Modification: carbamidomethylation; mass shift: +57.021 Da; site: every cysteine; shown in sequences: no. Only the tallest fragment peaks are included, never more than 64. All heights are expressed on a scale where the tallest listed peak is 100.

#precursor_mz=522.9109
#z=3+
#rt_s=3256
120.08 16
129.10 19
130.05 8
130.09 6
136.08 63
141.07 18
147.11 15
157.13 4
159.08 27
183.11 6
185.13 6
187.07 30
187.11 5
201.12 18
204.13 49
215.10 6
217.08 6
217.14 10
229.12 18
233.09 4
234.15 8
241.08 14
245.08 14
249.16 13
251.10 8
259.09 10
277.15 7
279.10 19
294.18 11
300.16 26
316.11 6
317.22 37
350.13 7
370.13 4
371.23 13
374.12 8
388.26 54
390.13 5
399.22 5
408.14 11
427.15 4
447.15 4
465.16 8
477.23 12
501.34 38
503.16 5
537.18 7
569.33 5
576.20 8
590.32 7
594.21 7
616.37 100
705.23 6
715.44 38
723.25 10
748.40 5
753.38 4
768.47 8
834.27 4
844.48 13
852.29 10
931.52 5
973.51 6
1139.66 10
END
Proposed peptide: GEYDEEEVDLALGK
Reliability: near certain
Modifications: none | Elemental formula: C67H103N15O28 | Explained intensity: 80% | Cleavages seen: 12 of 13 | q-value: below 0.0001 | Precursor neutral mass: 1565.711 Da | Order taken from the database: G1-E2
Explained peaks:
ion	m/z
y1-H2O	129.10
y1-NH3	130.09
immonium Y	136.08
y1	147.11
LA-CO internal	157.13
a2	159.08
LA internal	185.13
b2	187.07
y2-NH3	187.11
EV-CO internal	201.12
y2	204.13
VD internal	215.10
DE-CO internal	217.08
EV internal	229.12
EE-H2O internal	241.08
DE internal	245.08
YD-CO internal	251.10
EE internal	259.09
YD internal	279.10
DLA internal	300.16
y3	317.22
b3	350.13
y4-NH3	371.23
DEE internal	374.12
y4	388.26
EYD-H2O internal	390.13
VDLA internal	399.22
EYD internal	408.14
b4-H2O	447.15
b4	465.16
y5	501.34
DEEE internal	503.16
EYDE internal	537.18
b5-H2O	576.20
b5	594.21
y6	616.37
y7	715.44
b6	723.25
b7-H2O	834.27
y8	844.48
b7	852.29

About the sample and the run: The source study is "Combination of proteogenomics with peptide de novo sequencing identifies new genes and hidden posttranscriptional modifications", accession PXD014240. The sample was sourced from Sordaria macrospora. Sample details: strain: R19027 (wild type); genotype: wild type; genome: PRJNA391581; material: mycelium; time: 7 days; medium: BMM liquid medium; method: trypsin digestion, pH 8. Digestion was done with trypsin.